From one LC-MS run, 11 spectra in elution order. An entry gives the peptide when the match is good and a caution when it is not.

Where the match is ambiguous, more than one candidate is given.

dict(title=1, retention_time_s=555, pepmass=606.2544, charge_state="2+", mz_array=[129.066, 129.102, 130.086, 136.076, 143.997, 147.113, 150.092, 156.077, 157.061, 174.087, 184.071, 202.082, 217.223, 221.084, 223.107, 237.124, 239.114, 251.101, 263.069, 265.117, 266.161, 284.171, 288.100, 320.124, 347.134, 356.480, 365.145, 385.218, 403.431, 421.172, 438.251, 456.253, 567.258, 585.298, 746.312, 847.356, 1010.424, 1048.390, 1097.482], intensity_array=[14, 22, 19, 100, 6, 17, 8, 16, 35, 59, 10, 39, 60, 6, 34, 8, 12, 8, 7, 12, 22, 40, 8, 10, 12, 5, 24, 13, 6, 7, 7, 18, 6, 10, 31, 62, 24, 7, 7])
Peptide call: NSYTC[+58.0055]EATHK
Chance of being right: 0.90
Assignments: y1-H2O = 129.10, y1-NH3 = 130.09, immonium Y = 136.08, y1 = 147.11, a2 = 174.09, b2-H2O = 184.07, b2 = 202.08, internal-SY-CO = 223.11, internal-YT-CO = 237.12, internal-TH = 239.11, internal-SY = 251.10, internal-TC[+58.0055] = 263.07, internal-YT = 265.12, y2-H2O = 266.16, y2 = 284.17, b3-H2O = 347.13, b3 = 365.15, y3 = 385.22, y4 = 456.25, y5 = 585.30, y6 = 746.31, y7 = 847.36, y8 = 1010.42

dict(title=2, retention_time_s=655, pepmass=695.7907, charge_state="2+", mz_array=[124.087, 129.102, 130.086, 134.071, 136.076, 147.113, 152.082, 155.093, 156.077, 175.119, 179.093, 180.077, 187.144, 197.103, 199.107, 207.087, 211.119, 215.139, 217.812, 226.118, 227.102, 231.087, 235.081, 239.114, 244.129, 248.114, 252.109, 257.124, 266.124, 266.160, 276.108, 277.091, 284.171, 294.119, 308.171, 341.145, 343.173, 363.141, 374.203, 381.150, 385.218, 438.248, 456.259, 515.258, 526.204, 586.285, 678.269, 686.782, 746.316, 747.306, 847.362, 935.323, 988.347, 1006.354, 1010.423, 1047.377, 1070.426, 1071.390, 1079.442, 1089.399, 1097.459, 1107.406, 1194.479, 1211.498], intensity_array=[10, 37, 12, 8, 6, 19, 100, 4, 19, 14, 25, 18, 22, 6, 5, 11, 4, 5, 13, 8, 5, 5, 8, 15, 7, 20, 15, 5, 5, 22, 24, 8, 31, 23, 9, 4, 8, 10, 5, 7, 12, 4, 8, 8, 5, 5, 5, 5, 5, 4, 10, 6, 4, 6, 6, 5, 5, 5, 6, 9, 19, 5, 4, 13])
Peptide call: [+42.0106]-HNSYTC[+58.0055]EATHK
Chance of being right: 0.40
Assignments: y1-H2O = 129.10, y1-NH3 = 130.09, immonium Y = 136.08, y1 = 147.11, a1 = 152.08, b1 = 180.08, internal-TH-CO = 211.12, internal-TH = 239.11, a2 = 266.12, y2-H2O = 266.16, b2-H2O = 276.11, b2-NH3 = 277.09, y2 = 284.17, b2 = 294.12, b3-H2O = 363.14, b3 = 381.15, y3 = 385.22, y4-H2O = 438.25, y4 = 456.26, b4-H2O = 526.20, precursor-H2O^2 = 686.78, y6 = 746.32, y7 = 847.36, b7 = 935.32, b8-H2O = 988.35, b8 = 1006.35, y8 = 1010.42, y9-H2O = 1079.44, b9-H2O = 1089.40, y9 = 1097.46, b9 = 1107.41, y10-NH3 = 1194.48, y10 = 1211.50

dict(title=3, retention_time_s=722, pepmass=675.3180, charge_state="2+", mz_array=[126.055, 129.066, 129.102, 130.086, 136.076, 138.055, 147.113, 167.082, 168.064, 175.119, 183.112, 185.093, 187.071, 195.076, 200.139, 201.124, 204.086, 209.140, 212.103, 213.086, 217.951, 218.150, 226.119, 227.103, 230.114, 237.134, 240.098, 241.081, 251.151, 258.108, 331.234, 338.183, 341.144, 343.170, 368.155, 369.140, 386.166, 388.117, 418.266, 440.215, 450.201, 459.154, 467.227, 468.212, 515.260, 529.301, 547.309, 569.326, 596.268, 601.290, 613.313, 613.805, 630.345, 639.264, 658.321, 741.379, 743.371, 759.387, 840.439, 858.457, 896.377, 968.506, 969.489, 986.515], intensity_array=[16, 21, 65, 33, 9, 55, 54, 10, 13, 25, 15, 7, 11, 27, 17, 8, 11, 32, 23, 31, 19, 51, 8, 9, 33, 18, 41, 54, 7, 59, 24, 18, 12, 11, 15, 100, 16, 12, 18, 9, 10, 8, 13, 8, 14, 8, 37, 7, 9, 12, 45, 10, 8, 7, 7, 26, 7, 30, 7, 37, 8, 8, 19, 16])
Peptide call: not identified

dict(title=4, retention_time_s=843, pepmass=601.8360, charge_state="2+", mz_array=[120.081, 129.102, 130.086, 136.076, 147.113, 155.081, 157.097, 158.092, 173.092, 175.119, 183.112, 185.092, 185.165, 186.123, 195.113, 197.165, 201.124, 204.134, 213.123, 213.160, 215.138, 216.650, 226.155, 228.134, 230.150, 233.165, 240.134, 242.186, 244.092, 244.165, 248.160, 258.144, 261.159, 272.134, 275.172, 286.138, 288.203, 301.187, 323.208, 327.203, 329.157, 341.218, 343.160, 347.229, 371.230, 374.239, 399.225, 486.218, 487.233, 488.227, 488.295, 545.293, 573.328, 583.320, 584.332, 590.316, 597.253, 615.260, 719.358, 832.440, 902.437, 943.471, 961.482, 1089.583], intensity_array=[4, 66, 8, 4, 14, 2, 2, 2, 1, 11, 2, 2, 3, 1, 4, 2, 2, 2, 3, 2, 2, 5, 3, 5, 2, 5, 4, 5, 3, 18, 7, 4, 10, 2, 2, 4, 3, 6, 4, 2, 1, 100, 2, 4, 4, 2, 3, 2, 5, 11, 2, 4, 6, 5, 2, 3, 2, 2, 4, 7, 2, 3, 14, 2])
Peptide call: IKELENEVTK
Chance of being right: 0.90
Calculated monoisotopic mass: 1201.6554 Da
Assignments: y1-H2O = 129.10, y1-NH3 = 130.09, y1 = 147.11, y2-H2O = 230.15, b2 = 242.19, y2 = 248.16, y3 = 347.23, b3 = 371.23, y9^2 = 545.29, y5 = 590.32, y6 = 719.36, y7 = 832.44, y8-H2O = 943.47, y8 = 961.48, y9 = 1089.58

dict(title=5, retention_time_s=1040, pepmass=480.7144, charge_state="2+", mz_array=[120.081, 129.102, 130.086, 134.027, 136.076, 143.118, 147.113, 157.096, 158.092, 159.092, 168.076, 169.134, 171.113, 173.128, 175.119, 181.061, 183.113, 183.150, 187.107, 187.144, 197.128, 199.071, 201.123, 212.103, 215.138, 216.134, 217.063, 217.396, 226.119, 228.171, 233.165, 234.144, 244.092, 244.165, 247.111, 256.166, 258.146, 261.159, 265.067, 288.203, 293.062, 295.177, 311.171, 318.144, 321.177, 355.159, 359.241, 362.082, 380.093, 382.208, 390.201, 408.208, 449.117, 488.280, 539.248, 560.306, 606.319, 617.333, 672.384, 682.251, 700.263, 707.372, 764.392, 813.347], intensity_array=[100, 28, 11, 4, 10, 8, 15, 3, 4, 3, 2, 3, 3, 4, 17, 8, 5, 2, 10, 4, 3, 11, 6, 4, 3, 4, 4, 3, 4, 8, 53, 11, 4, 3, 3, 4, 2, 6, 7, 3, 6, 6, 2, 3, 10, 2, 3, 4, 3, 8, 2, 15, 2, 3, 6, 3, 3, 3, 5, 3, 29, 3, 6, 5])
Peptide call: FIC[+58.0055]MSSSK
Chance of being right: 0.90
Assignments: immonium F = 120.08, y1-H2O = 129.10, y1-NH3 = 130.09, y1 = 147.11, y2-H2O = 216.13, a2 = 233.17, y2 = 234.14, b2 = 261.16, internal-C[+58.0055]M-CO = 265.07, internal-C[+58.0055]M = 293.06, y3 = 321.18, internal-C[+58.0055]MS-H2O = 362.08, internal-C[+58.0055]MS = 380.09, y4-H2O = 390.20, y4 = 408.21, y5 = 539.25, y6-H2O = 682.25, y6 = 700.26, y7 = 813.35

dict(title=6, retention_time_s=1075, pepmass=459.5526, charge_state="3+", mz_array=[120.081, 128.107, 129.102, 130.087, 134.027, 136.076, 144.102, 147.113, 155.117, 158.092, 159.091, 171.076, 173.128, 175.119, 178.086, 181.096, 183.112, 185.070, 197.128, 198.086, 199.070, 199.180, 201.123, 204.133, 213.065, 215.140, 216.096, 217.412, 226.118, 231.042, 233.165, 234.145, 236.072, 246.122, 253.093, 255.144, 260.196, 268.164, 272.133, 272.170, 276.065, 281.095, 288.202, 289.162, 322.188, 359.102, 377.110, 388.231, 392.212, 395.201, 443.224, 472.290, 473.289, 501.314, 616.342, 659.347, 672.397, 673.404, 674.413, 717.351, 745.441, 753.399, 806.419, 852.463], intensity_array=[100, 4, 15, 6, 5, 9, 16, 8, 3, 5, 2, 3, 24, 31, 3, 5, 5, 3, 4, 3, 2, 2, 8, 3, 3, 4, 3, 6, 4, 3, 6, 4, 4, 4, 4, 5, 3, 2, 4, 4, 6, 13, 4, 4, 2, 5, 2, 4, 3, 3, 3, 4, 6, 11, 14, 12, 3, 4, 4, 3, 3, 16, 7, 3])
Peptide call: FC[+58.0055]NTVHDIVNR isolated at M+1
Chance of being right: 0.90
Assignments: immonium F = 120.08, y1-NH3 = 158.09, internal-TV-CO = 173.13, y1 = 175.12, internal-TV-H2O = 183.11, internal-NT-H2O = 198.09, internal-TV = 201.12, internal-NT = 216.10, internal-HD = 253.09, y2-NH3 = 272.13, internal-C[+58.0055]N = 276.07, a2 = 281.10, y2 = 289.16, internal-C[+58.0055]NT-H2O = 359.10, internal-C[+58.0055]NT = 377.11, y3 = 388.23, y4 = 501.31, y5 = 616.34, y6 = 753.40, y7 = 852.46

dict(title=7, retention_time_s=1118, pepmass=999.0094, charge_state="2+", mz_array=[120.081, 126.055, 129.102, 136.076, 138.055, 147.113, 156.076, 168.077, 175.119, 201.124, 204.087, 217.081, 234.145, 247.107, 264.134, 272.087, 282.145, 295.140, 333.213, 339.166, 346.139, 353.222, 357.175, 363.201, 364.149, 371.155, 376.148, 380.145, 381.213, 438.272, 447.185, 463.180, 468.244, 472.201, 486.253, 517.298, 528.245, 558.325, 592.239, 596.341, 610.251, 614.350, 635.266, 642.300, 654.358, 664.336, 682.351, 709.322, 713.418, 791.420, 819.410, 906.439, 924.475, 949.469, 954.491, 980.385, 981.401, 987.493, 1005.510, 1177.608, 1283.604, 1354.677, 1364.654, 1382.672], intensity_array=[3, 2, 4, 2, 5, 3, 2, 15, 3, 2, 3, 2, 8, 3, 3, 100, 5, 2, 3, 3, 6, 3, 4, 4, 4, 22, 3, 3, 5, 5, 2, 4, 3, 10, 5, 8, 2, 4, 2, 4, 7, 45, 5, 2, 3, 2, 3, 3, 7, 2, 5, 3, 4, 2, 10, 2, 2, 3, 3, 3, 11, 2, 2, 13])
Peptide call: GLLSSSHHSVYDVPPSVSK isolated at M+1
Chance of being right: 0.99
Calculated monoisotopic mass: 1995.0062 Da | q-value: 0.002
Assignments: y1-H2O = 129.10, immonium Y = 136.08, y1 = 147.11, y2 = 234.15, internal-PPS-H2O = 264.13, internal-PPS = 282.15, y3 = 333.21, b4-H2O = 353.22, internal-VPPS = 381.21, internal-PPSVS = 468.24, y5 = 517.30, y6-H2O = 596.34, y6 = 614.35, b12^2 = 642.30, a7 = 654.36, b7-H2O = 664.34, b7 = 682.35, y7 = 713.42, a8 = 791.42, b8 = 819.41, b9 = 906.44, b10-H2O = 987.49, b10 = 1005.51, y11 = 1177.61, b12 = 1283.60, a13 = 1354.68, b13-H2O = 1364.65, b13 = 1382.67

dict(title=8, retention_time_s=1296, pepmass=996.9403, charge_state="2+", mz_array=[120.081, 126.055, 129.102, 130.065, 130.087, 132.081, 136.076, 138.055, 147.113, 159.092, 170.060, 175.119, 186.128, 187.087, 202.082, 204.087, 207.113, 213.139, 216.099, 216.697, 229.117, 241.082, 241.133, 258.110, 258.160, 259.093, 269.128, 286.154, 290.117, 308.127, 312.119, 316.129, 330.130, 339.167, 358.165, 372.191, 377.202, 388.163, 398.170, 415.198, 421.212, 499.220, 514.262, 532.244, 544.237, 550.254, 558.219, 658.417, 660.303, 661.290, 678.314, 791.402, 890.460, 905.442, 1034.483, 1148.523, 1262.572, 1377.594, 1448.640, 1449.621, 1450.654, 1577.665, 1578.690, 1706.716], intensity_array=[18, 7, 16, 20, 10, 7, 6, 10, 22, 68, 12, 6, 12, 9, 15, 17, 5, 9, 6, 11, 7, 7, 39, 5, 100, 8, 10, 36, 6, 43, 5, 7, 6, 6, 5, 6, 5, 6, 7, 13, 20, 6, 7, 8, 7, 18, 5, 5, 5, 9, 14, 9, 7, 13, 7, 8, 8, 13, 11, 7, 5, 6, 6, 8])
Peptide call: WVEEADNNENLQEIC[+58.0055]K isolated at M+1
Chance of being right: 0.90
Assignments: y1-H2O = 129.10, y1-NH3 = 130.09, y1 = 147.11, immonium W = 159.09, internal-VE = 229.12, internal-EE-H2O = 241.08, internal-QE = 258.11, a2 = 258.16, internal-EE = 259.09, b2 = 286.15, y2-H2O = 290.12, y2 = 308.13, internal-EEA-H2O = 312.12, internal-EEA = 330.13, b3 = 415.20, y3 = 421.21, y4-H2O = 532.24, b4 = 544.24, y4 = 550.25, y5-H2O = 660.30, y5-NH3 = 661.29, y5 = 678.31, y6 = 791.40, y7 = 905.44, y8 = 1034.48, y9 = 1148.52, y10 = 1262.57, y11 = 1377.59, y12 = 1448.64, y13 = 1577.67, y14 = 1706.72

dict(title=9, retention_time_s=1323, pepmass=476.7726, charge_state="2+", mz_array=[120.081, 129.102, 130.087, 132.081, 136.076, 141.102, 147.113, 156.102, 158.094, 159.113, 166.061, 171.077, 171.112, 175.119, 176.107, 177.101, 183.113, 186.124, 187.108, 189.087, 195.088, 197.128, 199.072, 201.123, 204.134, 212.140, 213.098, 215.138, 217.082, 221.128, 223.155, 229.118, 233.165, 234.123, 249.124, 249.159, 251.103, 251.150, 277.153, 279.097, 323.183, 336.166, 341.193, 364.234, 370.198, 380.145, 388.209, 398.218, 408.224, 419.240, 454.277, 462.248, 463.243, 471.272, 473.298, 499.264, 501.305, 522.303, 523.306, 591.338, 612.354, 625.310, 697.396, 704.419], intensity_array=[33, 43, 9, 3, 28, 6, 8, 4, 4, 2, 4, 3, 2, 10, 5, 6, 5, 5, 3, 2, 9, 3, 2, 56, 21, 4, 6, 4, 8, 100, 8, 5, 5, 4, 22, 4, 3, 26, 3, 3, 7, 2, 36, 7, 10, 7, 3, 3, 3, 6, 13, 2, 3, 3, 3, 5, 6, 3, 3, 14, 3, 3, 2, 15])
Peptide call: TFLHLHGK
Chance of being right: 0.99
Calculated monoisotopic mass: 951.5290 Da | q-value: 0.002 | Peptide ends: one end was not made by the enzyme
Assignments: immonium F = 120.08, y1-H2O = 129.10, y1-NH3 = 130.09, y1 = 147.11, y2-H2O = 186.12, y2-NH3 = 187.11, internal-HG = 195.09, y2 = 204.13, a2 = 221.13, internal-LH-CO = 223.16, b2 = 249.12, internal-LH = 251.15, y3-H2O = 323.18, y3 = 341.19, internal-LHL = 364.23, internal-HLH = 388.21, internal-FLH = 398.22, y4 = 454.28, a4 = 471.27, b4 = 499.26, y5 = 591.34, b5 = 612.35, y6 = 704.42

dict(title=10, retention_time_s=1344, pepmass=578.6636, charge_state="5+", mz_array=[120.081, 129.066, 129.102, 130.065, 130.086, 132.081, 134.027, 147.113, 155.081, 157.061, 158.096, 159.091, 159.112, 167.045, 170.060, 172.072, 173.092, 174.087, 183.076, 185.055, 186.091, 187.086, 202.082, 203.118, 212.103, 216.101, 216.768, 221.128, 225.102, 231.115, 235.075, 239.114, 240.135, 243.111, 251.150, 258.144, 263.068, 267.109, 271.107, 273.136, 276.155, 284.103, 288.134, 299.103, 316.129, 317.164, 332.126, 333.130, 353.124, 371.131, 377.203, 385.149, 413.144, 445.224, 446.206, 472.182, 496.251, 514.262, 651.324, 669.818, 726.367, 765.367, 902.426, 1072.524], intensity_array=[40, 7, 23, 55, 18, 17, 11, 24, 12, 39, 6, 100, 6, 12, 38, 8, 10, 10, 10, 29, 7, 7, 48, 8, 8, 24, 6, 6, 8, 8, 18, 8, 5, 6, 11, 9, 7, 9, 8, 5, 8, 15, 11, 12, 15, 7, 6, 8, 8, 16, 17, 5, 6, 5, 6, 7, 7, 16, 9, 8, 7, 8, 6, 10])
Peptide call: SN[-17.0265]WEAGNTFTC[+58.0055]SVLHEGLHNHHTEK
Chance of being right: 0.20
Not ruled out: SNWEAGN[-17.0265]TFTC[+58.0055]SVLHEGLHNHHTEK (prob. 0.10)
Positional isomers that this scan does not fully resolve.
Assignments for the leading candidate: immonium F = 120.08, internal-AG = 129.07, y1-H2O = 129.10, y1-NH3 = 130.09, y1 = 147.11, a2 = 157.06, immonium W = 159.09, b2-H2O = 167.05, internal-GN = 172.07, b2 = 185.06, internal-TC[+58.0055]-CO = 235.08, internal-HT = 239.11, internal-AGN = 243.11, internal-LH = 251.15, y2-H2O = 258.14, internal-TC[+58.0055] = 263.07, internal-HE = 267.11, y2 = 276.16, internal-N[-17.0265]W = 284.10, internal-WE-CO = 288.13, internal-WE = 316.13, b3-H2O = 353.12, b3 = 371.13, y3 = 377.20, internal-N[-17.0265]WE = 413.14, y4-H2O = 496.25, y4 = 514.26, y5 = 651.32, y11^2 = 669.82, y12^2 = 726.37, y6 = 765.37, y7 = 902.43, y9 = 1072.52

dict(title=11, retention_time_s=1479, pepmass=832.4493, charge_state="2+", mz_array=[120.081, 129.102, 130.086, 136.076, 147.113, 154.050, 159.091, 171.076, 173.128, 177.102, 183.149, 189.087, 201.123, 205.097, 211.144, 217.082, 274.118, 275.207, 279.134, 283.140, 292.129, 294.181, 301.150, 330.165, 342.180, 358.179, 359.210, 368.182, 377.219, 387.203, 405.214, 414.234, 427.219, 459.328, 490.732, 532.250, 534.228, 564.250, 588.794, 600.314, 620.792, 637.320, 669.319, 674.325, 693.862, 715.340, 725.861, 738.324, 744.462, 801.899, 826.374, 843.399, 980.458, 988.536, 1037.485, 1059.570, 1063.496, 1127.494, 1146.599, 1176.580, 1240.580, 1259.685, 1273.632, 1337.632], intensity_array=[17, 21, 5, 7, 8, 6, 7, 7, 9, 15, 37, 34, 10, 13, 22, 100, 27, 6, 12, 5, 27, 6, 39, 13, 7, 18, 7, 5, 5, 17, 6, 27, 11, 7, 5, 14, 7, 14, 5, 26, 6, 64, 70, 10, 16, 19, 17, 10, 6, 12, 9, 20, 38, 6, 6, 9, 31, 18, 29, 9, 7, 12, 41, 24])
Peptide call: GFSLLSAEDK(fo)EALKK
Chance of being right: 0.90
Calculated monoisotopic mass: 1662.8829 Da | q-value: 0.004
Assignments: immonium F = 120.08, y1-H2O = 129.10, y1-NH3 = 130.09, y1 = 147.11, a2 = 177.10, b2 = 205.10, b3-H2O = 274.12, y2 = 275.21, b3 = 292.13, a4 = 377.22, b4-H2O = 387.20, b4 = 405.21, y4 = 459.33, y6 = 744.46, y8 = 988.54, y9 = 1059.57, y10 = 1146.60, y11 = 1259.69

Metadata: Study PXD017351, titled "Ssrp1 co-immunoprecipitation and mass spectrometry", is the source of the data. Material from Mus musculus was analysed. Recorded for this sample: strain: E14 embryonic stem cells; material: cells; treatment: bait: 3HA-Ssrp1; extract: anti-HA immunoprecipitation. Peptides were generated by digestion with trypsin. The instrument was Q Exactive, and the fragmentation method was HCD.